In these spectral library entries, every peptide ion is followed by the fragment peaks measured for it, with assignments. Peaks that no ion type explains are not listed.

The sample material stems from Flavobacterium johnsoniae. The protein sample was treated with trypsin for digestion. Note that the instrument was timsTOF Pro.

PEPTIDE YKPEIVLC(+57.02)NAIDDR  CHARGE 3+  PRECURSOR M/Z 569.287
290.1506	12	y2
340.1879	36	int. PEI
405.1699	16	y3
439.2549	41	int. PEIV
502.2666	26	b8++
518.2583	100	b4
589.2994	56	y5
702.4173	15	a6
703.3409	18	y6
730.4148	27	b6
843.4875	11	b7
846.3430	31	y7-NH3
863.3790	11	y7
Reliability: fairly high, 90%